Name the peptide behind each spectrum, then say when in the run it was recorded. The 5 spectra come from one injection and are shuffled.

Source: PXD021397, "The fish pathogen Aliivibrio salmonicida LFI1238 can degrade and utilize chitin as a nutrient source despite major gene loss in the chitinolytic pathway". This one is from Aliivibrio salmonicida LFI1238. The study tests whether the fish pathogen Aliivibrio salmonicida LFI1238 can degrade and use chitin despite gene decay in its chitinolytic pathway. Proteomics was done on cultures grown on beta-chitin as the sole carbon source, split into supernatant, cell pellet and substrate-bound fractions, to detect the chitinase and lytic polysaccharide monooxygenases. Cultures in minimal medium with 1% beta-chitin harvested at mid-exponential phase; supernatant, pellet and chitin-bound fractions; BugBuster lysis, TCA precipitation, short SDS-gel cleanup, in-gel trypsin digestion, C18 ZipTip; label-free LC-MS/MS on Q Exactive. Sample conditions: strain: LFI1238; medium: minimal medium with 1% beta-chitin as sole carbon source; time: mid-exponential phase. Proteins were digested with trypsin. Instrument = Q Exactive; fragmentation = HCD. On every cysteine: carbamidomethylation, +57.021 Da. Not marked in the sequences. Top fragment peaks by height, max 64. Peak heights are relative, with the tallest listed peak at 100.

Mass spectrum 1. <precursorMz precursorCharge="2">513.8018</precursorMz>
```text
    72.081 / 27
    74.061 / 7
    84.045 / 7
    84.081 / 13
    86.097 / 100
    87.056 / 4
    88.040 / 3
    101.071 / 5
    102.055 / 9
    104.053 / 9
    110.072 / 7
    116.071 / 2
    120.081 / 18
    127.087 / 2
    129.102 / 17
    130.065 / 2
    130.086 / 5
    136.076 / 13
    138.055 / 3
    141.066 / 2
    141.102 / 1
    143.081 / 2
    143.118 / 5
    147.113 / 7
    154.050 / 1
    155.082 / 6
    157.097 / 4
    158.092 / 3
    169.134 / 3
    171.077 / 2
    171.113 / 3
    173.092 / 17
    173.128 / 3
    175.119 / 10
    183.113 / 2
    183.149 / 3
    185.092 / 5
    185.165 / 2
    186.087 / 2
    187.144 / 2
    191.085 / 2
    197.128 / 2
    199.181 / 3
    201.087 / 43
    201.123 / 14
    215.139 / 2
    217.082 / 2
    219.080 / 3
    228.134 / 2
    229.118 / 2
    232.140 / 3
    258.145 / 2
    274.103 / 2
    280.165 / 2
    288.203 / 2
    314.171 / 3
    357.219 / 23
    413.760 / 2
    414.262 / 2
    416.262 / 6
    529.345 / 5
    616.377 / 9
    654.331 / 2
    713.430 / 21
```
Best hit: AELPSLGAIR (very strong, 99%)
Interpreted peaks:
```text
    72.081 / 27 "unassigned"
    74.061 / 7 "unassigned"
    84.045 / 7 "E-H2O immonium"
    84.081 / 13 "unassigned"
    86.097 / 100 "L/I immonium"
    87.056 / 4 "unassigned"
    88.040 / 3 "unassigned"
    101.071 / 5 "unassigned"
    102.055 / 9 "E immonium"
    104.053 / 9 "unassigned"
    110.072 / 7 "unassigned"
    116.071 / 2 "unassigned"
    120.081 / 18 "unassigned"
    127.087 / 2 "unassigned"
    129.102 / 17 "unassigned"
    130.065 / 2 "unassigned"
    130.086 / 5 "unassigned"
    136.076 / 13 "unassigned"
    138.055 / 3 "unassigned"
    141.066 / 2 "unassigned"
    141.102 / 1 "unassigned"
    143.081 / 2 "unassigned"
    143.118 / 5 "internal LG-CO"
    147.113 / 7 "unassigned"
    154.050 / 1 "unassigned"
    155.082 / 6 "unassigned"
    157.097 / 4 "internal PS-CO"
    158.092 / 3 "y1-NH3"
    169.134 / 3 "unassigned"
    171.077 / 2 "unassigned"
    171.113 / 3 "internal LG"
    173.092 / 17 "a2"
    173.128 / 3 "internal SL-CO"
    175.119 / 10 "y1"
    183.113 / 2 "internal SL-H2O"
    183.149 / 3 "unassigned"
    185.092 / 5 "internal PS"
    185.165 / 2 "unassigned"
    186.087 / 2 "unassigned"
    187.144 / 2 "unassigned"
    191.085 / 2 "unassigned"
    197.128 / 2 "unassigned"
    199.181 / 3 "unassigned"
    201.087 / 43 "b2"
    201.123 / 14 "internal SL"
    215.139 / 2 "unassigned"
    217.082 / 2 "unassigned"
    219.080 / 3 "unassigned"
    228.134 / 2 "unassigned"
    229.118 / 2 "unassigned"
    232.140 / 3 "unassigned"
    258.145 / 2 "internal SLG"
    274.103 / 2 "unassigned"
    280.165 / 2 "unassigned"
    288.203 / 2 "y2"
    314.171 / 3 "b3"
    357.219 / 23 "y7(2+)"
    413.760 / 2 "y8(2+)"
    414.262 / 2 "unassigned"
    416.262 / 6 "y4"
    529.345 / 5 "y5"
    616.377 / 9 "y6"
    654.331 / 2 "unassigned"
    713.430 / 21 "y7"
```
RT (min): 31.7

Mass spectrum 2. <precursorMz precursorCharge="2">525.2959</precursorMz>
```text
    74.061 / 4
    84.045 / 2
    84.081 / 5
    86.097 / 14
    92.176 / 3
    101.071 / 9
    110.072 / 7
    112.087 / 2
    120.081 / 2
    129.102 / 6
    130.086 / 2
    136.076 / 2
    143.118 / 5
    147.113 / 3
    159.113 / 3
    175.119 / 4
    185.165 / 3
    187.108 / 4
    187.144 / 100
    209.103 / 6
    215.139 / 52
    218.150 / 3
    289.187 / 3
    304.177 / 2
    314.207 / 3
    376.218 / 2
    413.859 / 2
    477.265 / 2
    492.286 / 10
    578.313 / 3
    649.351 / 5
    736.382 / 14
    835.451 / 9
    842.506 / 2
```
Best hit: TLVSATTSAAK (very strong, 99%)
Interpreted peaks:
```text
    74.061 / 4 "a1"
    84.045 / 2 "unassigned"
    84.081 / 5 "K-NH3 immonium"
    86.097 / 14 "L/I immonium"
    92.176 / 3 "unassigned"
    101.071 / 9 "unassigned"
    110.072 / 7 "unassigned"
    112.087 / 2 "unassigned"
    120.081 / 2 "unassigned"
    129.102 / 6 "y1-H2O"
    130.086 / 2 "y1-NH3"
    136.076 / 2 "unassigned"
    143.118 / 5 "unassigned"
    147.113 / 3 "y1"
    159.113 / 3 "internal VS-CO"
    175.119 / 4 "unassigned"
    185.165 / 3 "unassigned"
    187.108 / 4 "internal VS"
    187.144 / 100 "a2"
    209.103 / 6 "unassigned"
    215.139 / 52 "b2"
    218.150 / 3 "y2"
    289.187 / 3 "y3"
    304.177 / 2 "unassigned"
    314.207 / 3 "b3"
    376.218 / 2 "y4"
    413.859 / 2 "unassigned"
    477.265 / 2 "y5"
    492.286 / 10 "unassigned"
    578.313 / 3 "y6"
    649.351 / 5 "y7"
    736.382 / 14 "y8"
    835.451 / 9 "y9"
    842.506 / 2 "unassigned"
```
RT (min): 15.3

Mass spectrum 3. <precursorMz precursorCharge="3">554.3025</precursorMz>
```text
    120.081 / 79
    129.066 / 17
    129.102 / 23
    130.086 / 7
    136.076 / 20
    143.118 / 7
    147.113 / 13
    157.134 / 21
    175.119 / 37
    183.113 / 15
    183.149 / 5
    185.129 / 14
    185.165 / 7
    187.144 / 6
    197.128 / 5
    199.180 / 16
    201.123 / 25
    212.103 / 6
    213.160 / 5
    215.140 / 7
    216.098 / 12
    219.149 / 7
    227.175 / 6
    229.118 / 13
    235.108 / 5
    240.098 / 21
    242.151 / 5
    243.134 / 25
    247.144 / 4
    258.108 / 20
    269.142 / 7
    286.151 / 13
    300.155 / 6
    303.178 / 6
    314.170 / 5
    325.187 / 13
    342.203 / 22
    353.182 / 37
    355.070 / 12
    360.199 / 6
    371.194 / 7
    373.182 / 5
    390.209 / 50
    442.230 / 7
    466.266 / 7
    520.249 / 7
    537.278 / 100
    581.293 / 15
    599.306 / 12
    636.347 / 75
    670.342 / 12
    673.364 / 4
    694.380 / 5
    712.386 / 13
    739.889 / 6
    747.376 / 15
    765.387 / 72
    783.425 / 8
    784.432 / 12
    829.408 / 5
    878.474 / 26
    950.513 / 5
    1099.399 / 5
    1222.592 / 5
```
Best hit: EQLLDIAIEVFSQR (very strong, 99%)
Interpreted peaks:
```text
    120.081 / 79 "F immonium"
    129.066 / 17 "unassigned"
    129.102 / 23 "unassigned"
    130.086 / 7 "unassigned"
    136.076 / 20 "unassigned"
    143.118 / 7 "unassigned"
    147.113 / 13 "unassigned"
    157.134 / 21 "internal IA-CO"
    175.119 / 37 "y1"
    183.113 / 15 "unassigned"
    183.149 / 5 "unassigned"
    185.129 / 14 "internal IA"
    185.165 / 7 "unassigned"
    187.144 / 6 "unassigned"
    197.128 / 5 "unassigned"
    199.180 / 16 "internal LL-CO"
    201.123 / 25 "internal LD-CO"
    212.103 / 6 "unassigned"
    213.160 / 5 "unassigned"
    215.140 / 7 "internal IE-CO"
    216.098 / 12 "internal SQ"
    219.149 / 7 "internal VF-CO"
    227.175 / 6 "internal LL"
    229.118 / 13 "internal LD"
    235.108 / 5 "internal FS"
    240.098 / 21 "b2-H2O"
    242.151 / 5 "internal QL"
    243.134 / 25 "internal IE"
    247.144 / 4 "internal VF"
    258.108 / 20 "b2"
    269.142 / 7 "y4(2+)"
    286.151 / 13 "y2-NH3"
    300.155 / 6 "internal DIA"
    303.178 / 6 "y2"
    314.170 / 5 "internal AIE"
    325.187 / 13 "unassigned"
    342.203 / 22 "internal LLD"
    353.182 / 37 "b3-H2O"
    355.070 / 12 "unassigned"
    360.199 / 6 "unassigned"
    371.194 / 7 "b3"
    373.182 / 5 "y3-NH3"
    390.209 / 50 "y3"
    442.230 / 7 "unassigned"
    466.266 / 7 "b4-H2O"
    520.249 / 7 "y4-NH3"
    537.278 / 100 "y4"
    581.293 / 15 "b5-H2O"
    599.306 / 12 "b5"
    636.347 / 75 "y5"
    670.342 / 12 "unassigned"
    673.364 / 4 "unassigned"
    694.380 / 5 "b6-H2O"
    712.386 / 13 "b6"
    739.889 / 6 "unassigned"
    747.376 / 15 "y6-H2O"
    765.387 / 72 "y6"
    783.425 / 8 "b7"
    784.432 / 12 "unassigned"
    829.408 / 5 "unassigned"
    878.474 / 26 "y7"
    950.513 / 5 "unassigned"
    1099.399 / 5 "unassigned"
    1222.592 / 5 "unassigned"
```
RT (min): 69.0

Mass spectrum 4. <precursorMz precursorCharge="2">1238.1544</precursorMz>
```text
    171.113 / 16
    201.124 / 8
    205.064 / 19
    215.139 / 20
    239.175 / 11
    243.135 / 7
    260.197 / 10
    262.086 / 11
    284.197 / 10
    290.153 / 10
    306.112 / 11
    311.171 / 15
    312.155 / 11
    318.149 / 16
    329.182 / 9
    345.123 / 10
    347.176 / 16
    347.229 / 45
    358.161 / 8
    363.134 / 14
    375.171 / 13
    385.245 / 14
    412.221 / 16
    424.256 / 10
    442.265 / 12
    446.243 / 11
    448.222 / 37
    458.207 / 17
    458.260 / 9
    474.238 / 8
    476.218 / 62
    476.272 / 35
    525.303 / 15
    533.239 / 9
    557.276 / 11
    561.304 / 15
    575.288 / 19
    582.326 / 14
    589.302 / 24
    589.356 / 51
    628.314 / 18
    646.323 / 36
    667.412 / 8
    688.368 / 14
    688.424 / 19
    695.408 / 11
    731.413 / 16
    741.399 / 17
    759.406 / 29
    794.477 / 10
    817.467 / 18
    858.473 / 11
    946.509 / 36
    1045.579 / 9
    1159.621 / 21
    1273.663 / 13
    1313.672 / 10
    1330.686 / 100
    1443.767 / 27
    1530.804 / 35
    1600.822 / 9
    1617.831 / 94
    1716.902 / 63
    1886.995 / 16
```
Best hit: AVITGM[+15.9949]GIVSSIGNNVEEVLESLK (very strong, 99%)
Interpreted peaks:
```text
    171.113 / 16 "b2"
    201.124 / 8 "internal SI"
    205.064 / 19 "internal GM[+15.9949]"
    215.139 / 20 "internal IT"
    239.175 / 11 "unassigned"
    243.135 / 7 "internal LE"
    260.197 / 10 "y2"
    262.086 / 11 "internal GM[+15.9949]G"
    284.197 / 10 "b3"
    290.153 / 10 "unassigned"
    306.112 / 11 "internal TGM[+15.9949]"
    311.171 / 15 "unassigned"
    312.155 / 11 "unassigned"
    318.149 / 16 "internal M[+15.9949]GI"
    329.182 / 9 "unassigned"
    345.123 / 10 "unassigned"
    347.176 / 16 "unassigned"
    347.229 / 45 "y3"
    358.161 / 8 "internal VEE"
    363.134 / 14 "internal TGM[+15.9949]G"
    375.171 / 13 "internal GM[+15.9949]GI"
    385.245 / 14 "b4"
    412.221 / 16 "unassigned"
    424.256 / 10 "b5-H2O"
    442.265 / 12 "b5"
    446.243 / 11 "unassigned"
    448.222 / 37 "unassigned"
    458.207 / 17 "unassigned"
    458.260 / 9 "y4-H2O"
    474.238 / 8 "unassigned"
    476.218 / 62 "unassigned"
    476.272 / 35 "y4"
    525.303 / 15 "b6-CH4SO"
    533.239 / 9 "unassigned"
    557.276 / 11 "unassigned"
    561.304 / 15 "a6"
    575.288 / 19 "unassigned"
    582.326 / 14 "b7-CH4SO"
    589.302 / 24 "b6"
    589.356 / 51 "y5"
    628.314 / 18 "b7-H2O"
    646.323 / 36 "b7"
    667.412 / 8 "unassigned"
    688.368 / 14 "unassigned"
    688.424 / 19 "y6"
    695.408 / 11 "b8-CH4SO"
    731.413 / 16 "a8"
    741.399 / 17 "b8-H2O"
    759.406 / 29 "b8"
    794.477 / 10 "b9-CH4SO"
    817.467 / 18 "y7"
    858.473 / 11 "b9"
    946.509 / 36 "y8"
    1045.579 / 9 "y9"
    1159.621 / 21 "y10"
    1273.663 / 13 "y11"
    1313.672 / 10 "unassigned"
    1330.686 / 100 "y12"
    1443.767 / 27 "y13"
    1530.804 / 35 "y14"
    1600.822 / 9 "unassigned"
    1617.831 / 94 "y15"
    1716.902 / 63 "y16"
    1886.995 / 16 "y18"
```
RT (min): 70.3

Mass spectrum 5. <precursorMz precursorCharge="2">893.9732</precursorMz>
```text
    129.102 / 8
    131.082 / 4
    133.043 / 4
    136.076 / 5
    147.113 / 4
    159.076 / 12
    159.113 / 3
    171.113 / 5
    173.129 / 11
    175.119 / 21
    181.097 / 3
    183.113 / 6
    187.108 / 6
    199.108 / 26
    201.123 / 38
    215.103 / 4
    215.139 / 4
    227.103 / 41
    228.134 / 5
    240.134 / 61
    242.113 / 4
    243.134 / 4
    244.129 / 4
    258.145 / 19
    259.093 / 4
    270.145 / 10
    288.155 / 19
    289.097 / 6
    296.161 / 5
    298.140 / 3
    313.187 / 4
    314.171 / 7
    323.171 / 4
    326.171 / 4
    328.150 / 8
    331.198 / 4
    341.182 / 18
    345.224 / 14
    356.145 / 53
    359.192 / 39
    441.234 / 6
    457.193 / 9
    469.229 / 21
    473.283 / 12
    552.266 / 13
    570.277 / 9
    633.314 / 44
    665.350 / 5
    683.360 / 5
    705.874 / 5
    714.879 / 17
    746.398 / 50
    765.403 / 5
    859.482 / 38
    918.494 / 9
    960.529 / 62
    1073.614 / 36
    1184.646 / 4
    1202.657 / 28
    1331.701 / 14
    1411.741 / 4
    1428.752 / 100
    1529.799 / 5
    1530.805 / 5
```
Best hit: ASVTPEELTLLCQGIR (very strong, 99%)
Interpreted peaks:
```text
    129.102 / 8 "unassigned"
    131.082 / 4 "a2"
    133.043 / 4 "C(cam) immonium"
    136.076 / 5 "unassigned"
    147.113 / 4 "unassigned"
    159.076 / 12 "b2"
    159.113 / 3 "internal SV-CO"
    171.113 / 5 "internal GI"
    173.129 / 11 "internal VT-CO"
    175.119 / 21 "y1"
    181.097 / 3 "internal TP-H2O"
    183.113 / 6 "internal VT-H2O"
    187.108 / 6 "internal SV"
    199.108 / 26 "internal TP"
    201.123 / 38 "internal VT"
    215.103 / 4 "unassigned"
    215.139 / 4 "internal LT"
    227.103 / 41 "internal PE"
    228.134 / 5 "unassigned"
    240.134 / 61 "b3-H2O"
    242.113 / 4 "unassigned"
    243.134 / 4 "internal EL"
    244.129 / 4 "unassigned"
    258.145 / 19 "b3"
    259.093 / 4 "internal EE"
    270.145 / 10 "internal SVT-H2O"
    288.155 / 19 "internal SVT"
    289.097 / 6 "internal CQ"
    296.161 / 5 "unassigned"
    298.140 / 3 "unassigned"
    313.187 / 4 "unassigned"
    314.171 / 7 "unassigned"
    323.171 / 4 "unassigned"
    326.171 / 4 "unassigned"
    328.150 / 8 "internal TPE"
    331.198 / 4 "a4"
    341.182 / 18 "b4-H2O"
    345.224 / 14 "y3"
    356.145 / 53 "internal PEE"
    359.192 / 39 "b4"
    441.234 / 6 "unassigned"
    457.193 / 9 "internal TPEE"
    469.229 / 21 "internal PEEL"
    473.283 / 12 "y4"
    552.266 / 13 "unassigned"
    570.277 / 9 "internal PEELT"
    633.314 / 44 "y5"
    665.350 / 5 "unassigned"
    683.360 / 5 "internal PEELTL"
    705.874 / 5 "y12-H2O(2+)"
    714.879 / 17 "y12(2+)"
    746.398 / 50 "y6"
    765.403 / 5 "y13(2+)"
    859.482 / 38 "y7"
    918.494 / 9 "unassigned"
    960.529 / 62 "y8"
    1073.614 / 36 "y9"
    1184.646 / 4 "y10-H2O"
    1202.657 / 28 "y10"
    1331.701 / 14 "y11"
    1411.741 / 4 "unassigned"
    1428.752 / 100 "y12"
    1529.799 / 5 "y13"
    1530.805 / 5 "y13+i"
```
RT (min): 45.2